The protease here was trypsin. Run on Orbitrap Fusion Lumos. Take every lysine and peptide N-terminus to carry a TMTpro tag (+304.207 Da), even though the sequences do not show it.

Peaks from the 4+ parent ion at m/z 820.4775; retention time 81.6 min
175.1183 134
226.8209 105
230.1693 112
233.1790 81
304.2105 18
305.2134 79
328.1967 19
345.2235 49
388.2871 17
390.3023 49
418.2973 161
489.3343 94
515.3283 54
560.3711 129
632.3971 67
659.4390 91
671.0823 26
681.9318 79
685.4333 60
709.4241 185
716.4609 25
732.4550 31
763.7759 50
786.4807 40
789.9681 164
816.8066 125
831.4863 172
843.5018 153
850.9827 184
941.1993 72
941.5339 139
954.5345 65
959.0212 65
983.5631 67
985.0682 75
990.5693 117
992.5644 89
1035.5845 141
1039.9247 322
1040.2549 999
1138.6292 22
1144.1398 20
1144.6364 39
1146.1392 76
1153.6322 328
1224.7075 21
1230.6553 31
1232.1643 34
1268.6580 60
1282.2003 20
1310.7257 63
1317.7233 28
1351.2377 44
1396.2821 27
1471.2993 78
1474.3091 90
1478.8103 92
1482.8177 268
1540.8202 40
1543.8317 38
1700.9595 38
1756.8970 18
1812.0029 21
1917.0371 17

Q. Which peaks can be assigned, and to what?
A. y1 +R (175.12), y3 +AV (345.22), y5 +GI (515.33), y7 +GL (685.43), y8 +T (786.48), y9 +G (843.50), y10 +F (990.57), y11 +Y (1153.63), y12 +D (1268.66), y13 +K (1700.96), y13++ (850.98), y15 +TD (1917.04), y15++ (959.02), y17++ +KV (1224.71), y17+++ (816.81), y19++ +GD (1310.73), y22+++ +AAV (954.53), b1 +L (418.30), b2 +A (489.33), b3 +A (560.37), b4 +V (659.44), b5 +G (716.46), b6 +D (831.49), b7++ +K (632.40), b8++ +V (681.93), b9++ +T (732.46), b10++ +D (789.97), b11+++ +K (671.08), b12+++ +D (709.42), b13+++ +Y (763.78), b19+++ (941.20), y3-NH3 (328.20), b17-NH3++ (1317.72), a1 (390.30), whole tag (305.21), b19+++ isotope (941.53)

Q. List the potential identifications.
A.
1) LAAVGDKVTDKDYFGTGLGIAVR - near certain

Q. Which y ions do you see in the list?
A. y1, y3, y5, y7, y8, y9, y10, y11, y12, y13, y15, y17, y19 and y22.